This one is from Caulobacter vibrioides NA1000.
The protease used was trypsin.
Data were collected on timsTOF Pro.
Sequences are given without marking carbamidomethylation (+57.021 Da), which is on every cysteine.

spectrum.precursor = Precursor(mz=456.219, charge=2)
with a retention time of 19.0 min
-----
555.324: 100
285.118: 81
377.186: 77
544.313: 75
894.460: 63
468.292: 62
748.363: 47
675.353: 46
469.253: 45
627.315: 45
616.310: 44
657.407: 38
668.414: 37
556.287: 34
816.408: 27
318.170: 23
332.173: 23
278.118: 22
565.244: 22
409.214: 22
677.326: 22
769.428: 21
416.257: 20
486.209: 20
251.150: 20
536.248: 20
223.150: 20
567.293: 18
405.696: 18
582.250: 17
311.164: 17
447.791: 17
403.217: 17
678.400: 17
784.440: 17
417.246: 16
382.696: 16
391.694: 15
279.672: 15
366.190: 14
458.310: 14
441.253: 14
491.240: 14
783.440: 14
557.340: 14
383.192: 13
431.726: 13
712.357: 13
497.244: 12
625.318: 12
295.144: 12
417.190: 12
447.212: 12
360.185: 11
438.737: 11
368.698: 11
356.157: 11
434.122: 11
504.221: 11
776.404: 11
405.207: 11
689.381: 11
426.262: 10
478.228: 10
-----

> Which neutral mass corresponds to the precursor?
A neutral mass of 910.423 Da follows from (m/z − 1.00728) × 2.

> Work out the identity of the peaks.
285.12 y2 +HE
356.16 y3 +A
616.31 y5 +LF
377.19 y6^2 +H
405.70 y7^2 +G
409.21 b4
556.29 b5 +F
627.32 b6 +A
382.70 b7^2 +H
447.21 parent-H2O^2
469.25 internal HLFA

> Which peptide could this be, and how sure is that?
TGHLFAHE
Probability: 99%
Next best: none close